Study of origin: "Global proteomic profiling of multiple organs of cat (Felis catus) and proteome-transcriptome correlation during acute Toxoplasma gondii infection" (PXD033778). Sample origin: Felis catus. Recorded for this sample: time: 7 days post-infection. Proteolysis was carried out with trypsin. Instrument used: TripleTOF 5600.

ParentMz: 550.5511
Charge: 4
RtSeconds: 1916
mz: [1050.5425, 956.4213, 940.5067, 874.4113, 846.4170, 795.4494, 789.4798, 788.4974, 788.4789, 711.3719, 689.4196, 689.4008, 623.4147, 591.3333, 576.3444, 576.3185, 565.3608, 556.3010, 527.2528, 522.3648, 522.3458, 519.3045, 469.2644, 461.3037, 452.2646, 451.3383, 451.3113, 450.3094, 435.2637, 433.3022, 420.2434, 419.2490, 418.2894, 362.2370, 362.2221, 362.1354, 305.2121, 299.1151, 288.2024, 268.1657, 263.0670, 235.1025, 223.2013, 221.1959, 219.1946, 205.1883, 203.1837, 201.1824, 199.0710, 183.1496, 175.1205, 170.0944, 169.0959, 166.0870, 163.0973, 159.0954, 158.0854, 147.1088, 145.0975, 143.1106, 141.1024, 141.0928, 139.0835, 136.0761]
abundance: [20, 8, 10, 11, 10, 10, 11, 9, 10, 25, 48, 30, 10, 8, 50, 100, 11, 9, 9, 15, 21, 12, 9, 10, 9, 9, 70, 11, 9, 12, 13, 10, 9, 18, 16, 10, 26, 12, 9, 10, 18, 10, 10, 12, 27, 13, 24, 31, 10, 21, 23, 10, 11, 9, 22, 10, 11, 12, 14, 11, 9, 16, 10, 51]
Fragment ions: int(PLG) 268.1657 | intact tag 305.2121 | int(VM(ox)D) 362.1354 | b1 362.2370 | a2 433.3022 | y1 451.3113 | b2 461.3037 | y2 522.3458 | b3 576.3185 | y3 623.4147 | b4 689.4196 | b5 788.4789 | b7 1050.5425
Top candidate: (itraq8)-GVDIVM(ox)DPLGGSDTAK(itraq8), probability 0.99
Mods: an iTRAQ 8-plex tag on the N-terminus, oxidation on M6 and an iTRAQ 8-plex tag on K16
Precursor error: +1.8 ppm
Bond coverage: 9 of 15
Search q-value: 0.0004
Source protein: Enoyl reductase (ER) domain-containing protein (VAT1, A0ABI7WPM1)
Protein positions: 342-357
Measured neutral mass: 2198.175 Da
Residues whose order the peaks leave open: M6-D7, P8-D13